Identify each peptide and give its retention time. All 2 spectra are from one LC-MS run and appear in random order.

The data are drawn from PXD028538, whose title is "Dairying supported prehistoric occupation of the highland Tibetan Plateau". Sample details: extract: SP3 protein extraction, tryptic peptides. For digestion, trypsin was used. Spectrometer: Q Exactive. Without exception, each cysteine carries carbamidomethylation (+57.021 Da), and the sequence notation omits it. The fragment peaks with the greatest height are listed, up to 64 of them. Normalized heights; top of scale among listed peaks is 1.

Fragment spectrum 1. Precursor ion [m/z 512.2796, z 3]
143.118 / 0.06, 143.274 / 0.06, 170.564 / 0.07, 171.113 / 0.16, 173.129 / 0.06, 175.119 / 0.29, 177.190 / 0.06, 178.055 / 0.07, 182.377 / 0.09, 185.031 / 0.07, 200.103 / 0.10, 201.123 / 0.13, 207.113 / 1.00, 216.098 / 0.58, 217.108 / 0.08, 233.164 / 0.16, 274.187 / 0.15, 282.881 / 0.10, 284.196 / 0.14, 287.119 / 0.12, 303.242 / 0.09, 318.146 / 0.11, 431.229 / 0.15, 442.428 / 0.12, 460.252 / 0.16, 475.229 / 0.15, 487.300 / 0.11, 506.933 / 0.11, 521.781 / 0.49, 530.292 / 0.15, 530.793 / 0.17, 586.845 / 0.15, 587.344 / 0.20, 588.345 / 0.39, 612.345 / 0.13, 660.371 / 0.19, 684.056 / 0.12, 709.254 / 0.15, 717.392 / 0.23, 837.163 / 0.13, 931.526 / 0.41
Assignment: TNFLQTLQ[Deamidated]KGQ[Deamidated]VR
Estimated confidence: 98%
Fragment annotation: 175.119 (y1); 216.098 (b2); 274.187 (y2); 460.252 (y4); 521.781 (y9-NH3^2); 530.292 (y9^2); 530.793 (y9^2 isotope); 586.845 (y10^2); 587.344 (y10^2 isotope); 588.345 (y5); 660.371 (y11^2); 717.392 (y6); 931.526 (y8)
Retention time: 58.5 min

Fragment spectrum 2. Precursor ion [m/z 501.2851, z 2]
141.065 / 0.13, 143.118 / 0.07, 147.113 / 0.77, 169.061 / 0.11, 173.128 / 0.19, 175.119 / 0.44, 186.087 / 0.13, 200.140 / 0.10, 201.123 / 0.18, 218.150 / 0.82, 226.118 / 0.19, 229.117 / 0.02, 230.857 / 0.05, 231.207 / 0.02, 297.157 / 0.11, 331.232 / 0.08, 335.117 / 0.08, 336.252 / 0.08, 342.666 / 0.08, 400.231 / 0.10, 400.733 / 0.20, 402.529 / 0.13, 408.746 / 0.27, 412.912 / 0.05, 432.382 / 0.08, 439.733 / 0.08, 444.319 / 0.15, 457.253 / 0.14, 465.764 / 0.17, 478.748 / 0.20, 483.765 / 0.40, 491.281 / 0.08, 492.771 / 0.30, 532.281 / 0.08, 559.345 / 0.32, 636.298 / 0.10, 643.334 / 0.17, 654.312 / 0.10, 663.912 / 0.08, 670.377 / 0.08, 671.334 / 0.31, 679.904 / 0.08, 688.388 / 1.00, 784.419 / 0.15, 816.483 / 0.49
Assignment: ANKQ[Deamidated]DLIAK
Estimated confidence: 99%
Fragment annotation: 147.113 (y1); 169.061 (b2-NH3); 186.087 (b2); 200.140 (y2-H2O); 201.123 (y2-NH3); 218.150 (y2); 229.117 (int. DL); 297.157 (b3-NH3); 331.232 (y3); 400.231 (y7-NH3^2); 408.746 (y7^2); 444.319 (y4); 457.253 (y8-NH3^2); 465.764 (y8^2); 492.771 (precursor-NH3^2); 559.345 (y5); 654.312 (b6-NH3); 670.377 (y6-H2O); 671.334 (b6); 688.388 (y6); 784.419 (b7); 816.483 (y7)
Retention time: 17.1 min